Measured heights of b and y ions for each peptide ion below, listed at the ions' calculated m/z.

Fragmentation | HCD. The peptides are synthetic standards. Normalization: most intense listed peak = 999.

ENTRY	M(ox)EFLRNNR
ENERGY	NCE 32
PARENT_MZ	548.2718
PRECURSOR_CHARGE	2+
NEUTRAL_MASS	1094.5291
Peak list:
mass=175.119, height=357 [y1]
mass=277.085, height=155 [b2]
mass=280.157, height=32 [y4^2+]
mass=289.162, height=62 [y2]
mass=336.699, height=54 [y5^2+]
mass=403.205, height=224 [y3]
mass=404.195, height=39 [b6^2+]
mass=410.233, height=999 [y6^2+]
mass=424.154, height=163 [b3]
mass=474.754, height=146 [y7^2+]
mass=537.238, height=19 [b4]
mass=559.306, height=30 [y4]
mass=672.390, height=15 [y5]
mass=693.339, height=36 [b5]
mass=807.382, height=19 [b6]
mass=819.458, height=19 [y6]
mass=921.425, height=74 [b7]
END

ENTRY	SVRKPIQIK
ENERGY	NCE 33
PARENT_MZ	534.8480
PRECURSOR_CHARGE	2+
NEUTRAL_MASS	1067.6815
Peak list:
mass=147.113, height=694 [y1]
mass=187.108, height=159 [b2]
mass=260.197, height=596 [y2]
mass=284.682, height=42 [b5^2+]
mass=341.224, height=165 [b6^2+]
mass=343.209, height=191 [b3]
mass=388.255, height=92 [y3]
mass=405.253, height=393 [b7^2+]
mass=441.798, height=55 [y7^2+]
mass=461.795, height=533 [b8^2+]
mass=471.304, height=306 [b4]
mass=568.357, height=59 [b5]
mass=598.392, height=140 [y5]
mass=681.441, height=591 [b6]
mass=726.487, height=111 [y6]
mass=809.499, height=999 [b7]
mass=922.583, height=318 [b8]
END

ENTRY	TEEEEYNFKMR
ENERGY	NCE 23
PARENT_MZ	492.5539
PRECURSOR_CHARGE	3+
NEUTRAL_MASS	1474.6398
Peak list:
mass=175.119, height=17 [y1]
mass=231.098, height=294 [b2]
mass=291.165, height=6 [y4^2+]
mass=306.159, height=22 [y2]
mass=348.187, height=17 [y5^2+]
mass=360.140, height=24 [b3]
mass=429.718, height=72 [y6^2+]
mass=434.254, height=19 [y3]
mass=494.239, height=90 [y7^2+]
mass=558.761, height=168 [y8^2+]
mass=581.323, height=23 [y4]
mass=618.225, height=4 [b5]
mass=623.282, height=999 [y9^2+]
mass=687.803, height=182 [y10^2+]
mass=695.366, height=33 [y5]
mass=858.429, height=33 [y6]
mass=987.472, height=24 [y7]
END

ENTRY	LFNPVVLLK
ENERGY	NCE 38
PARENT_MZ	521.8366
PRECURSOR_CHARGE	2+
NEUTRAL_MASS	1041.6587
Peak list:
mass=147.113, height=537 [y1]
mass=260.197, height=619 [y2]
mass=261.160, height=786 [b2]
mass=334.739, height=357 [y6^2+]
mass=373.281, height=908 [y3]
mass=472.349, height=680 [y4]
mass=571.418, height=135 [y5]
mass=668.471, height=999 [y6]
mass=670.392, height=155 [b6]
mass=782.513, height=474 [y7]
mass=929.582, height=114 [y8]
END

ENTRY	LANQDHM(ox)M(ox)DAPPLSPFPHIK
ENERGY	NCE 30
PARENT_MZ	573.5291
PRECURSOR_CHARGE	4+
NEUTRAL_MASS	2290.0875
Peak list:
mass=147.113, height=169 [y1]
mass=185.128, height=200 [b2]
mass=260.197, height=80 [y2]
mass=299.171, height=33 [b3]
mass=369.719, height=496 [y6^2+]
mass=397.256, height=50 [y3]
mass=413.235, height=161 [y7^2+]
mass=494.309, height=577 [y4]
mass=518.303, height=29 [y9^2+]
mass=544.710, height=306 [b9^2+]
mass=566.829, height=280 [y10^2+]
mass=580.229, height=999 [b10^2+]
mass=628.755, height=298 [b11^2+]
mass=641.377, height=120 [y5]
mass=677.282, height=85 [b12^2+]
mass=733.824, height=52 [b13^2+]
mass=738.430, height=683 [y6]
mass=825.462, height=383 [y7]
mass=938.546, height=53 [y8]
mass=1035.599, height=97 [y9]
mass=1132.651, height=53 [y10]
mass=1159.451, height=168 [b10]
END

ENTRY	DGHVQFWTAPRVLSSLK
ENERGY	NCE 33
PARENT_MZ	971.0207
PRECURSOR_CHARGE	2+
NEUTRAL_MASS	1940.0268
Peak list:
mass=147.113, height=164 [y1]
mass=310.115, height=999 [b3]
mass=347.229, height=49 [y3]
mass=409.183, height=373 [b4]
mass=434.261, height=84 [y4]
mass=537.242, height=282 [b5]
mass=684.310, height=225 [b6]
mass=841.426, height=96 [b15^2+]
mass=870.389, height=62 [b7]
mass=884.996, height=65 [y15^2+]
mass=899.567, height=189 [y8]
mass=913.507, height=150 [y16^2+]
mass=970.604, height=196 [y9]
mass=1071.652, height=176 [y10]
mass=1257.731, height=277 [y11]
mass=1404.800, height=304 [y12]
mass=1532.858, height=286 [y13]
mass=1631.927, height=86 [y14]
END

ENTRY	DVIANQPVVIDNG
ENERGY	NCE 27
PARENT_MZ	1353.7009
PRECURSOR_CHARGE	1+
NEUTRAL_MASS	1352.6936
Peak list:
mass=215.103, height=44 [b2]
mass=328.187, height=108 [b3]
mass=399.224, height=133 [b4]
mass=418.193, height=66 [y4]
mass=513.267, height=131 [b5]
mass=517.262, height=56 [y5]
mass=641.325, height=656 [b6]
mass=713.383, height=999 [y7]
mass=738.378, height=63 [b7]
mass=837.446, height=185 [b8]
mass=841.441, height=123 [y8]
mass=936.515, height=289 [b9]
mass=955.484, height=54 [y9]
mass=1049.599, height=137 [b10]
END

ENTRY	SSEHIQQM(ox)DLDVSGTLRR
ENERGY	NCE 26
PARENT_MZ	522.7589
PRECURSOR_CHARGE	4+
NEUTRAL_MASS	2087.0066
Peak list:
mass=175.071, height=90 [b2]
mass=175.119, height=29 [y1]
mass=339.533, height=10 [y9^3+]
mass=341.661, height=82 [b6^2+]
mass=345.206, height=49 [y6^2+]
mass=394.741, height=269 [y7^2+]
mass=405.691, height=124 [b7^2+]
mass=426.887, height=62 [y11^3+]
mass=441.173, height=88 [b4]
mass=452.254, height=762 [y8^2+]
mass=469.573, height=89 [y12^3+]
mass=479.208, height=123 [b8^2+]
mass=508.796, height=495 [y9^2+]
mass=512.260, height=50 [y13^3+]
mass=536.722, height=174 [b9^2+]
mass=549.954, height=24 [y14^3+]
mass=554.257, height=118 [b5]
mass=566.309, height=999 [y10^2+]
mass=593.264, height=11 [b10^2+]
mass=595.641, height=57 [y15^3+]
mass=602.373, height=6 [y5]
mass=638.655, height=163 [y16^3+]
mass=639.827, height=475 [y11^2+]
mass=650.777, height=19 [b11^2+]
mass=667.665, height=168 [y17^3+]
mass=682.315, height=227 [b6]
mass=703.856, height=175 [y12^2+]
mass=767.886, height=35 [y13^2+]
mass=810.374, height=129 [b7]
mass=824.428, height=23 [y14^2+]
mass=957.409, height=6 [b8]
mass=1072.436, height=60 [b9]
END

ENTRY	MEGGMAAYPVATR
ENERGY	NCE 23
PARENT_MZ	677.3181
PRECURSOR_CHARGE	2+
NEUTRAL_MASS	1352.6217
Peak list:
mass=175.119, height=84 [y1]
mass=261.090, height=466 [b2]
mass=276.167, height=74 [y2]
mass=318.112, height=111 [b3]
mass=347.204, height=82 [y3]
mass=375.133, height=227 [b4]
mass=506.174, height=171 [b5]
mass=543.325, height=999 [y5]
mass=547.277, height=87 [y11^2+]
mass=577.211, height=150 [b6]
mass=611.798, height=149 [y12^2+]
mass=648.248, height=245 [b7]
mass=706.388, height=697 [y6]
mass=777.425, height=775 [y7]
mass=811.311, height=249 [b8]
mass=848.462, height=949 [y8]
mass=979.503, height=178 [y9]
mass=1036.524, height=99 [y10]
mass=1093.546, height=815 [y11]
END

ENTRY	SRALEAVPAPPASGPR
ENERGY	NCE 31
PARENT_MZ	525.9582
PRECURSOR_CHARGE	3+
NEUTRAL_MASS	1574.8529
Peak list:
mass=244.135, height=5 [y5^2+]
mass=244.140, height=5 [b2]
mass=292.661, height=88 [y6^2+]
mass=314.674, height=40 [b6^2+]
mass=315.178, height=8 [b3]
mass=341.188, height=999 [y7^2+]
mass=364.208, height=29 [b7^2+]
mass=412.735, height=29 [b8^2+]
mass=416.225, height=21 [y4]
mass=425.233, height=131 [y9^2+]
mass=428.262, height=16 [b4]
mass=487.262, height=45 [y5]
mass=557.304, height=71 [b5]
mass=584.315, height=258 [y6]
mass=628.341, height=411 [b6]
mass=681.368, height=379 [y7]
mass=727.410, height=546 [b7]
mass=752.405, height=56 [y8]
mass=849.458, height=395 [y9]
mass=895.500, height=195 [b9]
END